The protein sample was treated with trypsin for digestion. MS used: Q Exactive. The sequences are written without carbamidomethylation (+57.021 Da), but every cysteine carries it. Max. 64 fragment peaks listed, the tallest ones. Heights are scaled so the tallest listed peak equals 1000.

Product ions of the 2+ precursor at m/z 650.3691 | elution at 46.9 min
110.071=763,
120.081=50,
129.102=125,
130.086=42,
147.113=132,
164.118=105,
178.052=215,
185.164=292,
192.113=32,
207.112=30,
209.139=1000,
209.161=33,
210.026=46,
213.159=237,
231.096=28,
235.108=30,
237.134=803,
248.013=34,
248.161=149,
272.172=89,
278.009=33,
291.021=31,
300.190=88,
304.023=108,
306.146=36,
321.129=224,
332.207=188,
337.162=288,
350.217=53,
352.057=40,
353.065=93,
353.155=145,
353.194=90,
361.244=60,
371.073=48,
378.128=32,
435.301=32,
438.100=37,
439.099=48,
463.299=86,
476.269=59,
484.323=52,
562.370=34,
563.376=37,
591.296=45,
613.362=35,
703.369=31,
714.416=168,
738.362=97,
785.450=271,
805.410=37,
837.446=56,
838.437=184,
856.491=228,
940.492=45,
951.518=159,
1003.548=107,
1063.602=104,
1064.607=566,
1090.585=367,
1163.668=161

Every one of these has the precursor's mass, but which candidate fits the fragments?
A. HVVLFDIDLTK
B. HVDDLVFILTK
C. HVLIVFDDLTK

Choice C, HVLIVFDDLTK. Matched b and y ions per candidate: 6 for A, 5 for B and 11 for C.

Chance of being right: 99%
Interpreted peaks: a2 at 209.139, b2 at 237.134, immonium H at 110.071, int. VL-28 at 185.164, int. VL at 213.159, b3-18 at 332.207, y2 at 248.161, y1 at 147.113, y1-18 at 129.102, y9 at 1063.602, y6 at 738.362, b4 at 463.299, y3 at 361.244, y4 at 476.269, b3 at 350.217, immonium F at 120.081, y5 at 591.296, y1-17 at 130.086, b5 at 562.370, int. FDD at 378.128